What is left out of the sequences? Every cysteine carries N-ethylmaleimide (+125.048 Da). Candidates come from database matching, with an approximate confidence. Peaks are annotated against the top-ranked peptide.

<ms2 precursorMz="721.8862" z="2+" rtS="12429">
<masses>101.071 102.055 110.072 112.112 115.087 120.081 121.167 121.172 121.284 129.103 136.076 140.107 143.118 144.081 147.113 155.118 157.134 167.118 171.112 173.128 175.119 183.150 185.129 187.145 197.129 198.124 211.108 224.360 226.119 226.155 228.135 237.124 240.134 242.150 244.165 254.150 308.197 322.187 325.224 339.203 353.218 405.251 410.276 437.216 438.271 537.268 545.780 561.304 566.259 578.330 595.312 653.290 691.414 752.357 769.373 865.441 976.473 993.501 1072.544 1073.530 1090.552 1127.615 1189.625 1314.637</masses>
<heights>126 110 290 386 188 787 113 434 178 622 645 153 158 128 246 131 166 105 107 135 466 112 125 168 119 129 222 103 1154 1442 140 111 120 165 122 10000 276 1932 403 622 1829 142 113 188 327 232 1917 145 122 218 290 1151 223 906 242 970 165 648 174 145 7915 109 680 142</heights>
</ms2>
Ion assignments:
175.119 → y1 +R
322.187 → y2 +F
437.216 → y3 +D
566.259 → y4 +E
653.290 → y5 +S
752.357 → y6 +V
865.441 → y7 +L
993.501 → y8 +Q
1090.552 → y9 +P
545.780 → y9^2
1189.625 → y10 +V
595.312 → y10^2
140.107 → b1 +(+26)-L
254.150 → b2 +N
353.218 → b3 +V
578.330 → b5 +PQ
691.414 → b6 +L
976.473 → y8-NH3
1072.544 → y9-H2O
1073.530 → y9-NH3
537.268 → y9-NH3^2
237.124 → b2-NH3
561.304 → b5-NH3
112.112 → a1
226.155 → a2
325.224 → a3
197.129 → int VP
198.124 → int PQ-CO
226.119 → int PQ
242.150 → int QL
339.203 → int PQL
438.271 → int VPQL
101.071 → Q immonium
102.055 → E immonium
120.081 → F immonium
Rank 1: (+26)-LNVPQLVSEDFR (fairly confident, 85%); else other (doubtful, 15%)
Modifications: an acetaldehyde adduct on the N-terminus | Precursor mass error: +0.9 ppm | Intensity explained: 86% | Bond coverage: 11 of 11 | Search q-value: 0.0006 | Source protein: Eukaryotic translation initiation factor 3 subunit A (eIF3a, Q9VN25) | Protein positions: 381-392 | Stretches of unproven order: none

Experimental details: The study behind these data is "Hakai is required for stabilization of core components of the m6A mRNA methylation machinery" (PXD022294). The biological material was derived from Drosophila melanogaster. The sample: strain: S2R+; material: cells; genotype: control knockdown (lacZ dsRNA). Protein digestion was performed with trypsin. The fragmentation method was HCD, and the measurements were made on Q Exactive Plus.